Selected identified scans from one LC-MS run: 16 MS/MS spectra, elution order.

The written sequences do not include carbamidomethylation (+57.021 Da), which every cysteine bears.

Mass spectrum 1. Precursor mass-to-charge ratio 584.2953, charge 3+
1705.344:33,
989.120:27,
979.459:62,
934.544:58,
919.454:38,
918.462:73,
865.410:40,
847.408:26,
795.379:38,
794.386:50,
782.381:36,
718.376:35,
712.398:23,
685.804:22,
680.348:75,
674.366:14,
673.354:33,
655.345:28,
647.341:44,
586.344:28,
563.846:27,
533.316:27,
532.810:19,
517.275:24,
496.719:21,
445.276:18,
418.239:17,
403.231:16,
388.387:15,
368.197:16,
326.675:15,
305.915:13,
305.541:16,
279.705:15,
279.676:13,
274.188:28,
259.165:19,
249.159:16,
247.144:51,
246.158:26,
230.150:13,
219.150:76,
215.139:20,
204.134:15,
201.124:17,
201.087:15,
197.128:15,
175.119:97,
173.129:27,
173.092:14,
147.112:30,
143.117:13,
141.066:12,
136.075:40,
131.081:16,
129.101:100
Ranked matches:
1) TKNDITVNANYNEVR (confidence 99%)
Peak identities:
m/z 136.08: imm Y
m/z 175.12: y1
m/z 230.15: b2
m/z 274.19: y2
m/z 403.23: y3
m/z 517.28: y4
m/z 655.35: b6-H2O
m/z 673.35: b6
m/z 680.35: y5
m/z 794.39: y6
m/z 847.41: y7-H2O
m/z 865.41: y7
m/z 979.46: y8

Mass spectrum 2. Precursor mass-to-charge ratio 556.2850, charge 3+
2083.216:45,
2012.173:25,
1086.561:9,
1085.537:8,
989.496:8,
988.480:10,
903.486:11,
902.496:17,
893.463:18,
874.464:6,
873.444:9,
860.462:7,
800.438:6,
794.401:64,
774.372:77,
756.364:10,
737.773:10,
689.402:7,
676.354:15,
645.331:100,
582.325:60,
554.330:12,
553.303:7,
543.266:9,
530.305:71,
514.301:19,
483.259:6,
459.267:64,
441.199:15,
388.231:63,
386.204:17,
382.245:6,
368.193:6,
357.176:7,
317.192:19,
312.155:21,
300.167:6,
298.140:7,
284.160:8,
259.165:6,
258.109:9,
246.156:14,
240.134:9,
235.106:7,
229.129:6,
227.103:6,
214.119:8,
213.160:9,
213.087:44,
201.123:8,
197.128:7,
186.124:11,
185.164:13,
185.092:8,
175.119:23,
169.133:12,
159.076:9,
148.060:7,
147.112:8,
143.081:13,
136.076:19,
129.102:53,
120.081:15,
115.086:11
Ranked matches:
1) GKAEPVPDVEDAAAAAR (confidence 98%)
Peak identities:
m/z 115.09: internal AA-CO
m/z 120.08: b3-H2O++
m/z 143.08: internal AA
m/z 169.13: internal PV-CO
m/z 175.12: y1
m/z 185.09: b4-NH3++
m/z 186.12: b2
m/z 197.13: internal PV
m/z 213.09: internal PD
m/z 214.12: internal AAA
m/z 227.10: internal EP
m/z 229.13: y2-NH3
m/z 240.13: b3-NH3
m/z 246.16: y2
m/z 258.11: internal DAA
m/z 298.14: internal AEP
m/z 300.17: y3-NH3
m/z 312.16: internal VPD
m/z 317.19: y3
m/z 368.19: b4-H2O
m/z 386.20: b4
m/z 388.23: y4
m/z 441.20: internal PDVE
m/z 459.27: y5
m/z 483.26: b5
m/z 530.31: y6
m/z 543.27: y11++
m/z 554.33: a6
m/z 582.33: b6
m/z 645.33: y7
m/z 756.36: y8-H2O
m/z 774.37: y8
m/z 794.40: b8
m/z 873.44: y9
m/z 893.46: b9
m/z 988.48: y10

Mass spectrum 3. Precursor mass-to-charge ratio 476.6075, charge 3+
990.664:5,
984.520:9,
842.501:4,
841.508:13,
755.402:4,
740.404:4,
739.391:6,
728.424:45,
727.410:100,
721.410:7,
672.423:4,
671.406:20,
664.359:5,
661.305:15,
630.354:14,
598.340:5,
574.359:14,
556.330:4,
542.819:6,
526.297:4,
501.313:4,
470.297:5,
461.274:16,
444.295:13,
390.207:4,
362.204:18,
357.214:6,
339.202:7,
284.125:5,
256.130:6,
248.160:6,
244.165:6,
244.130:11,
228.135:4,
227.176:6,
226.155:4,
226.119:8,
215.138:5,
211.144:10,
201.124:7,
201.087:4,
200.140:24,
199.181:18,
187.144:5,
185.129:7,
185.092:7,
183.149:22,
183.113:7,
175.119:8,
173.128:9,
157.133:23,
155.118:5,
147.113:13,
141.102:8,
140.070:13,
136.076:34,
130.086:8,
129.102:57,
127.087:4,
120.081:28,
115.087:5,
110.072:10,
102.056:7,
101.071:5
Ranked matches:
1) ETLDKLGPLVNTK (confidence 99%)
Peak identities:
m/z 102.06: a1
m/z 129.10: y1-H2O
m/z 130.09: y1-NH3
m/z 147.11: y1
m/z 248.16: y2
m/z 357.21: internal LDK
m/z 362.20: y3
m/z 461.27: y4
m/z 470.30: internal LDKL
m/z 542.82: y10++
m/z 574.36: y5
m/z 671.41: y6
m/z 728.42: y7
m/z 739.39: b7-H2O
m/z 841.51: y8

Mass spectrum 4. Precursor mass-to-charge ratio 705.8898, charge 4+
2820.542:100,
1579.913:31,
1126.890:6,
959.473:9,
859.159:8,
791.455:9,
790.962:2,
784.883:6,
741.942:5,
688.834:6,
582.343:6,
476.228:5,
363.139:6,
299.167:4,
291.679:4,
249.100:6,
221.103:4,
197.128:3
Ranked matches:
1) [Gln->pyro-Glu]-QHNLTRPEGPKPVVGFIAGVSAPPGRR (confidence 90%)
Peak identities:
m/z 221.10: a2
m/z 249.10: b2
m/z 291.68: y5++
m/z 363.14: b3
m/z 476.23: b4
m/z 582.34: y5
m/z 741.94: y15++
m/z 959.47: b8
m/z 1579.91: y16
m/z 2820.54: precursor

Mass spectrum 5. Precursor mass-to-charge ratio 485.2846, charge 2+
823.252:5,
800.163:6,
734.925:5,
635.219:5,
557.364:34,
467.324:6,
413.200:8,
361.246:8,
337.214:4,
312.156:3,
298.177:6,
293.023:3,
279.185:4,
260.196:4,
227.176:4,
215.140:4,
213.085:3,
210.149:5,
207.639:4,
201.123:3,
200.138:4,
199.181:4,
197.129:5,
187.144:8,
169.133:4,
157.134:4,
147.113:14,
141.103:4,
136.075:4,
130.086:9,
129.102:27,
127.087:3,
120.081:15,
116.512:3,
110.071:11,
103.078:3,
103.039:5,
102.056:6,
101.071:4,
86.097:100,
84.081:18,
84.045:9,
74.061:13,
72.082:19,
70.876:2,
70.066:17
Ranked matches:
1) [Gln->pyro-Glu]-QSLTPVTIK (confidence 98%)
Peak identities:
m/z 70.07: imm P
m/z 72.08: imm V
m/z 74.06: imm T
m/z 84.05: a1
m/z 84.08: imm K-NH3
m/z 86.10: imm L/I
m/z 101.07: imm Q
m/z 129.10: y1-H2O
m/z 130.09: y1-NH3
m/z 147.11: y1
m/z 169.13: internal PV-CO
m/z 187.14: internal LT-CO
m/z 197.13: internal PV
m/z 201.12: internal SL
m/z 215.14: internal LT
m/z 260.20: y2
m/z 279.19: y5++
m/z 298.18: internal TPV
m/z 312.16: b3
m/z 361.25: y3
m/z 413.20: b4
m/z 557.36: y5

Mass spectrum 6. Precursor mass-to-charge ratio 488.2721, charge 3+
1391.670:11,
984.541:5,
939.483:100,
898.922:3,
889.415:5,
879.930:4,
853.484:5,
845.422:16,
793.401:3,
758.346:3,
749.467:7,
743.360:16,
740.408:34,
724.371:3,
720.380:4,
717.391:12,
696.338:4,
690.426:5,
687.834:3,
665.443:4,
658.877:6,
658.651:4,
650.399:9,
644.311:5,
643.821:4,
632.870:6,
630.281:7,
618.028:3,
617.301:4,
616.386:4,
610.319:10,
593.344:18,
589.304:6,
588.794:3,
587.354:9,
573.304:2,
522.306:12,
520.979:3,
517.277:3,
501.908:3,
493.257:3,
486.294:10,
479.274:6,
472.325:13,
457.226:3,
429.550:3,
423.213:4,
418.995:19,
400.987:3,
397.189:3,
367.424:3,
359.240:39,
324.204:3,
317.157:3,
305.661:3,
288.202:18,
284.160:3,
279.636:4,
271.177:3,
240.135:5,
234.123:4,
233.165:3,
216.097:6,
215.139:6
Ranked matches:
1) NKVHMIFASFIR (confidence 99%)
Peak identities:
m/z 271.18: y2-NH3
m/z 288.20: y2
m/z 305.66: b5++
m/z 324.20: b3-H2O
m/z 479.27: b4
m/z 522.31: y4
m/z 593.34: y5
m/z 610.32: b5
m/z 740.41: y6
m/z 853.48: y7
m/z 984.54: y8

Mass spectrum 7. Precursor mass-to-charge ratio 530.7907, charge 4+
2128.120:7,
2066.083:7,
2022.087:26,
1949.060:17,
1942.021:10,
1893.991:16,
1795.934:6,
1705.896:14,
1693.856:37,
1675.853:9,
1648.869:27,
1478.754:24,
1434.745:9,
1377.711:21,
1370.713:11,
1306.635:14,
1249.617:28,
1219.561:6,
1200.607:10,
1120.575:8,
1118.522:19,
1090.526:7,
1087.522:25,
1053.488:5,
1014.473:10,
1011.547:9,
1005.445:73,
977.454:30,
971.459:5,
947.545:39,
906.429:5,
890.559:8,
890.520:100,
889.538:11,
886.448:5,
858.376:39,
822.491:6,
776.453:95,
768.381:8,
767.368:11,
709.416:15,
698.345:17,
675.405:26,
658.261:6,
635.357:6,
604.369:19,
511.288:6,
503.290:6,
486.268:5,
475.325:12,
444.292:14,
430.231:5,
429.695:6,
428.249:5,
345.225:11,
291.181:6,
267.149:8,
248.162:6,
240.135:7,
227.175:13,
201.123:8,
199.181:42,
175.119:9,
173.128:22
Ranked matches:
1) LLSIERPDCFITAEKVTK (confidence 90%)
Peak identities:
m/z 199.18: a2
m/z 227.18: b2
m/z 248.16: y2
m/z 428.25: internal AEKV
m/z 430.23: internal TAEK
m/z 475.33: y4
m/z 486.27: internal SIER
m/z 604.37: y5
m/z 675.41: y6
m/z 776.45: y7
m/z 889.54: y8
m/z 1675.85: y14-H2O
m/z 1693.86: y14
m/z 1893.99: y16

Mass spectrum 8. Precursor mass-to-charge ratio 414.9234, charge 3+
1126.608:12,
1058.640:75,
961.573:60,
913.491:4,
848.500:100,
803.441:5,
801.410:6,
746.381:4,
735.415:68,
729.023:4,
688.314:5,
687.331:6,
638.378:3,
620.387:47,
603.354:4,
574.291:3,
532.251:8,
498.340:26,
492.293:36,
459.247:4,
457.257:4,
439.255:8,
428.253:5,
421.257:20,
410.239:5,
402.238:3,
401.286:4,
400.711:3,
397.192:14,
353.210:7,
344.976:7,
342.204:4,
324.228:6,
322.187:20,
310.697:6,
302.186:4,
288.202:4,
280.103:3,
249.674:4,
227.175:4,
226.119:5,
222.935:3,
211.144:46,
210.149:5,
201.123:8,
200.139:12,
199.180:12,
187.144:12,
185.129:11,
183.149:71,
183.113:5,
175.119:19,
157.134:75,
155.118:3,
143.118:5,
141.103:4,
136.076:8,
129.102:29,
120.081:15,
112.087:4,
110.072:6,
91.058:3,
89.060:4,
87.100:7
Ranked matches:
1) AIPLLDKAVFR (confidence 99%)
Peak identities:
m/z 112.09: imm R-NH3
m/z 120.08: imm F
m/z 157.13: a2
m/z 175.12: y1
m/z 183.15: internal IP-CO
m/z 185.13: b2
m/z 199.18: internal LL-CO
m/z 200.14: internal KA
m/z 211.14: internal IP
m/z 227.18: internal LL
m/z 302.19: y5-NH3++
m/z 310.70: y5++
m/z 322.19: y2
m/z 324.23: internal IPL
m/z 342.20: internal LLD
m/z 421.26: y3
m/z 428.25: internal LDKA
m/z 439.26: internal PLLD
m/z 492.29: y4
m/z 603.35: y5-NH3
m/z 620.39: y5
m/z 735.42: y6
m/z 848.50: y7
m/z 961.57: y8
m/z 1058.64: y9

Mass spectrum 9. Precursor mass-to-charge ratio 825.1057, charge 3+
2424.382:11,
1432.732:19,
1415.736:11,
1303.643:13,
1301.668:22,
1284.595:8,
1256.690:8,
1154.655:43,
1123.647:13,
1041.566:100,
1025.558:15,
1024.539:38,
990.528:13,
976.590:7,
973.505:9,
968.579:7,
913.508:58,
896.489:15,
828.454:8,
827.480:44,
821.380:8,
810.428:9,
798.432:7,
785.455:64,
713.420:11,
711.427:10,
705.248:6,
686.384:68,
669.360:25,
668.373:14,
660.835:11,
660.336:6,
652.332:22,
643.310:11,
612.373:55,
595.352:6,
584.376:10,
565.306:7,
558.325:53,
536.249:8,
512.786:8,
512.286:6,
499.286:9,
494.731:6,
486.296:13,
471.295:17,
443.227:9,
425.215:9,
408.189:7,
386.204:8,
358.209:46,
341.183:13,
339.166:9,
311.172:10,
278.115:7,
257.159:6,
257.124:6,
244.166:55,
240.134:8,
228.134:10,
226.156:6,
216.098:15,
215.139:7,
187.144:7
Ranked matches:
1) KQELITNYNNTLQQVQSLNPK (confidence 99%)
Peak identities:
m/z 187.14: internal IT-CO
m/z 215.14: internal IT
m/z 216.10: internal TN
m/z 226.16: y2-H2O
m/z 228.13: internal QV
m/z 240.13: b2-NH3
m/z 244.17: y2
m/z 257.12: internal QQ
m/z 257.16: b2
m/z 278.12: internal NY
m/z 341.18: y3-NH3
m/z 358.21: y3
m/z 386.20: b3
m/z 443.23: internal NNTL
m/z 471.30: y4
m/z 499.29: b4
m/z 512.29: y9-H2O++
m/z 558.33: y5
m/z 584.38: a5
m/z 595.35: b5-NH3
m/z 612.37: b5
m/z 660.34: b11++
m/z 668.37: y6-H2O
m/z 669.36: y6-NH3
m/z 686.38: y6
m/z 713.42: b6
m/z 785.46: y7
m/z 810.43: b7-NH3
m/z 896.49: y8-NH3
m/z 913.51: y8
m/z 973.51: b8-NH3
m/z 990.53: b8
m/z 1024.54: y9-NH3
m/z 1041.57: y9
m/z 1154.66: y10
m/z 1415.74: b12-NH3
m/z 1432.73: b12

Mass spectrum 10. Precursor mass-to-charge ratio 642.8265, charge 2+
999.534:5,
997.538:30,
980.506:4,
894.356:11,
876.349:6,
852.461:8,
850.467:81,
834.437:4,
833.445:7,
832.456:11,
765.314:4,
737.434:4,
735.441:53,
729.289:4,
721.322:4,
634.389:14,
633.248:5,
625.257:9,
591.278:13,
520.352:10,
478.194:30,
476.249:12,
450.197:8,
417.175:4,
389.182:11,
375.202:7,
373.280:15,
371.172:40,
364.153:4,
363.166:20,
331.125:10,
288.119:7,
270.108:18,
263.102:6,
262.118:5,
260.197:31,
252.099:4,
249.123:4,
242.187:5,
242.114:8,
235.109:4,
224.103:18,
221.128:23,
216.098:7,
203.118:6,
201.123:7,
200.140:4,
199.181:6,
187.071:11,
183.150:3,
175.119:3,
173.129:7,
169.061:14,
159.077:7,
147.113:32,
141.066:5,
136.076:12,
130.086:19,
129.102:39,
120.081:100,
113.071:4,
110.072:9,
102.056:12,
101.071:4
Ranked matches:
1) EGTFDTNFIIK (confidence 99%)
Peak identities:
m/z 102.06: a1
m/z 120.08: imm F
m/z 129.10: y1-H2O
m/z 130.09: y1-NH3
m/z 147.11: y1
m/z 159.08: a2
m/z 169.06: b2-H2O
m/z 187.07: b2
m/z 216.10: internal TN
m/z 221.13: internal TF-CO
m/z 235.11: internal FD-CO
m/z 242.19: y2-H2O
m/z 249.12: internal TF
m/z 260.20: y2
m/z 262.12: internal NF
m/z 263.10: internal FD
m/z 270.11: b3-H2O
m/z 288.12: b3
m/z 331.13: internal DTN
m/z 363.17: internal TNF
m/z 364.15: internal TFD
m/z 373.28: y3
m/z 375.20: internal NFI
m/z 417.18: b4-H2O
m/z 476.25: internal TNFI
m/z 478.19: internal FDTN
m/z 520.35: y4
m/z 633.25: b6-H2O
m/z 634.39: y5
m/z 735.44: y6
m/z 832.46: y7-H2O
m/z 833.45: y7-NH3
m/z 850.47: y7
m/z 894.36: b8-H2O
m/z 980.51: y8-NH3
m/z 997.54: y8

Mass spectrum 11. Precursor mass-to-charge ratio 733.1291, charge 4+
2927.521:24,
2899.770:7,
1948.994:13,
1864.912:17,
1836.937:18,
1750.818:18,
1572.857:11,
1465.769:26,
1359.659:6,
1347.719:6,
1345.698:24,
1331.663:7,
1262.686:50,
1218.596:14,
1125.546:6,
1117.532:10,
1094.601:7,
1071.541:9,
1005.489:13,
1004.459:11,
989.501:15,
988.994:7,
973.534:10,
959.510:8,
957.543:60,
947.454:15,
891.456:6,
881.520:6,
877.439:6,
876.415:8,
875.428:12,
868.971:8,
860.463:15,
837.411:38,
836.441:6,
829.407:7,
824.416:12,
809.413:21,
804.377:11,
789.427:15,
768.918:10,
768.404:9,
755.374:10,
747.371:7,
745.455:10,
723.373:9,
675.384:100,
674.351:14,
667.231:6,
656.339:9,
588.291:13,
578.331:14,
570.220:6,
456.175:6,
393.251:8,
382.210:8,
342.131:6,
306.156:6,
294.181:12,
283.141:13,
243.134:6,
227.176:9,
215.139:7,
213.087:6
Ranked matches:
1) IIGDGIKFEIKDLEPDENNNPGQVFK (confidence 90%)
Peak identities:
m/z 227.18: b2
m/z 283.14: internal PGQ
m/z 294.18: y2
m/z 342.13: internal EPD
m/z 382.21: internal PGQV
m/z 393.25: y3
m/z 456.18: internal PDEN
m/z 570.22: internal PDENN
m/z 578.33: y5
m/z 675.38: y6
m/z 789.43: y7
m/z 973.53: b9

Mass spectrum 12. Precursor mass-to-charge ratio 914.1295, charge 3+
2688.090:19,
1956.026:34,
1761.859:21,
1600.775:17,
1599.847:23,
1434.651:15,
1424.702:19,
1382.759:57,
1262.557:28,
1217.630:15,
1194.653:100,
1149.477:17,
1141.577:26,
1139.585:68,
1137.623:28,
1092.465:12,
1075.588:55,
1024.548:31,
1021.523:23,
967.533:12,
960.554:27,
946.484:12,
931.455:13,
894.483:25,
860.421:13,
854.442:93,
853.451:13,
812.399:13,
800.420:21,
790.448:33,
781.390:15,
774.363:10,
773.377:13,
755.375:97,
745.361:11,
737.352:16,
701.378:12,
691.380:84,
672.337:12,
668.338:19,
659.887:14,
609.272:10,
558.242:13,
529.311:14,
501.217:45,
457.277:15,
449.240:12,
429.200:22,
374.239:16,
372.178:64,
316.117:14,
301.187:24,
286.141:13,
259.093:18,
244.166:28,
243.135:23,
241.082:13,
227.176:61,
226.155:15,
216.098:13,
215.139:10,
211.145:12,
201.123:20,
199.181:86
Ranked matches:
1) IIIGGNSDKTSTEDGIDGLVSFM[Oxidation]NLK (confidence 90%)
Peak identities:
m/z 199.18: a2
m/z 227.18: b2
m/z 286.14: internal DGI
m/z 374.24: y3
m/z 457.28: y4-CH4SO
m/z 668.34: y5
m/z 691.38: y6-CH4SO
m/z 737.35: y6-H2O
m/z 755.38: y6
m/z 790.45: y7-CH4SO
m/z 854.44: y7
m/z 960.55: y9-CH4SO
m/z 967.53: y8
m/z 1024.55: y9
m/z 1139.59: y10
m/z 1424.70: y13

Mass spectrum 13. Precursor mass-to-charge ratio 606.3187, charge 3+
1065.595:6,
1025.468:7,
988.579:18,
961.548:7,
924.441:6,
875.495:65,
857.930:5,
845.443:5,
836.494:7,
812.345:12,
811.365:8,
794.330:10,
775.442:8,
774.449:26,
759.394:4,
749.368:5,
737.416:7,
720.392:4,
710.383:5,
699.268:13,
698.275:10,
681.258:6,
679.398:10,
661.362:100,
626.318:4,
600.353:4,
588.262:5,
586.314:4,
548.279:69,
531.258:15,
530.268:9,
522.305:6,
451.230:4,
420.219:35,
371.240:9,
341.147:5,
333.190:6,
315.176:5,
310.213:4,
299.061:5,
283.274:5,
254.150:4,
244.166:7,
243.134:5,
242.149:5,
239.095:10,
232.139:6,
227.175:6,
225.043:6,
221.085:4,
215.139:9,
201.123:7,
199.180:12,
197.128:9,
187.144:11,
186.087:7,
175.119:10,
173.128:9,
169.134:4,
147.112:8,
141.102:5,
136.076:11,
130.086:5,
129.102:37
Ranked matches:
1) ANNEEGTIITLIQSTGR (confidence 99%)
Peak identities:
m/z 175.12: y1
m/z 186.09: b2
m/z 187.14: internal TI-CO
m/z 197.13: internal TI-H2O
m/z 199.18: internal II-CO
m/z 215.14: internal TI
m/z 227.18: internal II
m/z 232.14: y2
m/z 242.15: internal IQ
m/z 315.18: y3-H2O
m/z 333.19: y3
m/z 420.22: y4
m/z 530.27: y5-H2O
m/z 548.28: y5
m/z 661.36: y6
m/z 698.28: b7-H2O
m/z 774.45: y7
m/z 811.37: b8-H2O
m/z 812.35: b8-NH3
m/z 875.50: y8
m/z 924.44: b9-H2O
m/z 988.58: y9

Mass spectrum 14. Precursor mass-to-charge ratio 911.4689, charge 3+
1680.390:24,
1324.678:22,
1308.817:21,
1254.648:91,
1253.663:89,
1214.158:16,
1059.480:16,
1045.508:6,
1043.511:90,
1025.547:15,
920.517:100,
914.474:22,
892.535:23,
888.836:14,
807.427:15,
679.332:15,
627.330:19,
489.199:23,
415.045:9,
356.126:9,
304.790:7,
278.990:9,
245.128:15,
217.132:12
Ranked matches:
1) KLEHELGIPFEDAPIENFTYLTR (confidence 90%)
Peak identities:
m/z 217.13: internal PF-CO
m/z 245.13: internal PF
m/z 489.20: internal PFED
m/z 627.33: y10++
m/z 807.43: b7
m/z 914.47: y7
m/z 920.52: b8
m/z 1043.51: y8
m/z 1253.66: y10
m/z 1324.68: y11

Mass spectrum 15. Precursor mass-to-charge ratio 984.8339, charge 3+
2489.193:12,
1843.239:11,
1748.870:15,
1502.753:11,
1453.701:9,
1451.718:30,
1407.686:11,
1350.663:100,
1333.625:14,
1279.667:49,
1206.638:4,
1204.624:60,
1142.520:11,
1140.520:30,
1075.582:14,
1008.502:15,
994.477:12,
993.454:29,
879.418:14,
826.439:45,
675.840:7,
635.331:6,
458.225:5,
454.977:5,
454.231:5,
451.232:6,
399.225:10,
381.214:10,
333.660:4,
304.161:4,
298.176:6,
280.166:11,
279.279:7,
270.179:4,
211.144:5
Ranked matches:
1) VKTYANETTPVPSITPLFNGANWFER (confidence 90%)
Peak identities:
m/z 211.14: b2-NH3
m/z 280.17: internal TPV-H2O
m/z 298.18: internal TPV
m/z 304.16: y2
m/z 381.21: internal PVPS
m/z 399.23: internal TTPV
m/z 451.23: y3
m/z 454.23: b8++
m/z 675.84: y11++
m/z 879.42: y7
m/z 993.45: y8
m/z 1008.50: b9
m/z 1140.52: y9
m/z 1204.62: b11
m/z 1333.63: y11-NH3
m/z 1350.66: y11
m/z 1451.72: y12
m/z 1748.87: y15

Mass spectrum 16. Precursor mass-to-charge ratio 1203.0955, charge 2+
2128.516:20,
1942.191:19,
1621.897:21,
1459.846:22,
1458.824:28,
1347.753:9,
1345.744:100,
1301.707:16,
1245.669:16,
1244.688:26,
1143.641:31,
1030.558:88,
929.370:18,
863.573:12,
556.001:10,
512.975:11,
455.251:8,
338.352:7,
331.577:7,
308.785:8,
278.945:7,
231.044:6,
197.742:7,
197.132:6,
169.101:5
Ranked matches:
1) ETEFYNYITTLPETTLSQVR (confidence 90%)
Peak identities:
m/z 929.37: b7-H2O
m/z 1030.56: y9
m/z 1143.64: y10
m/z 1244.69: y11
m/z 1345.74: y12
m/z 1458.82: y13
m/z 1621.90: y14

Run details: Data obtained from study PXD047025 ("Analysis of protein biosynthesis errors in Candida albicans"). Sample species: Candida albicans. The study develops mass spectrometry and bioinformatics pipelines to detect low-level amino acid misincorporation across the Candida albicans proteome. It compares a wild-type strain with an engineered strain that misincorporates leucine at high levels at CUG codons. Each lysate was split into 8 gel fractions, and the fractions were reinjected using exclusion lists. Recorded for this sample: strain: T0; genotype: wild type; material: cells; medium: YPD; time: exponential phase (OD 1.0-1.5). Digestion: trypsin. Spectrometer: Q Exactive.